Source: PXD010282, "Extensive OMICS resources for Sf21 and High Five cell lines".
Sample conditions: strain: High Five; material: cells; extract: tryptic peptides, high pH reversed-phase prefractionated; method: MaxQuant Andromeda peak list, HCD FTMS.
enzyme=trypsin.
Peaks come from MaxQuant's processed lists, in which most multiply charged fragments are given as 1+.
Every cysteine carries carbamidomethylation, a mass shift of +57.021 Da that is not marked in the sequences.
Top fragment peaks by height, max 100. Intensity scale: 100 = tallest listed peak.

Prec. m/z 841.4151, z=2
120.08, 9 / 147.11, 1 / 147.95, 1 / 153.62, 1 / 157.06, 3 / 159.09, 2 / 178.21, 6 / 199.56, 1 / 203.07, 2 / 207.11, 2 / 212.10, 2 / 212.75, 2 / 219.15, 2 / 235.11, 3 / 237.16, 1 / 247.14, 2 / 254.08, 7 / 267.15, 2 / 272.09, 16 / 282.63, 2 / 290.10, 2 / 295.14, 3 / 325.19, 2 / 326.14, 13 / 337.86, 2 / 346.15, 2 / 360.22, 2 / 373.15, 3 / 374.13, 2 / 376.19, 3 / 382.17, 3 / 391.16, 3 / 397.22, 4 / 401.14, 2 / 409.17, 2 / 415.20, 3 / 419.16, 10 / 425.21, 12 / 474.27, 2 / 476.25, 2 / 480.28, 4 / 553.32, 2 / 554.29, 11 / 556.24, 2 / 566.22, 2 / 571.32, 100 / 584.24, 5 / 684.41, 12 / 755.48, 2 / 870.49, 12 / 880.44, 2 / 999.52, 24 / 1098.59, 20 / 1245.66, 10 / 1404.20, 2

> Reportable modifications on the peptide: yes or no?
Yep: deamidation on N1.

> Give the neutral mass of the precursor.
1680.816 Da, from (m/z − 1.00728) × 2.

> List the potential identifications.
N(+0.98)SSFFVEWIPNNVK
Assignment confidence: confident

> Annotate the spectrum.
120.08 [F immonium] | 147.11 [y1] | 159.09 [W immonium] | 203.07 [b2] | 207.11 [int(SF-CO)] | 212.10 [int(PN)] | 219.15 [int(FV-CO)] | 235.11 [int(SF)] | 247.14 [int(FV)] | 267.15 [int(FF-CO)] | 272.09 [b3-H2O] | 290.10 [b3] | 295.14 [int(FF)] | 325.19 [int(IPN)] | 326.14 [int(PNN)] | 360.22 [y3] | 376.19 [int(FVE)] | 415.20 [int(VEW)] | 419.16 [b4-H2O] | 425.21 [int(PNNV)] | 474.27 [y4] | 554.29 [y5-NH3] | 556.24 [a5] | 566.22 [b5-H2O] | 571.32 [y5] | 584.24 [b5] | 684.41 [y6] | 870.49 [y7] | 999.52 [y8] | 1098.59 [y9] | 1245.66 [y10]

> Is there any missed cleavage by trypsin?
Zero missed sites.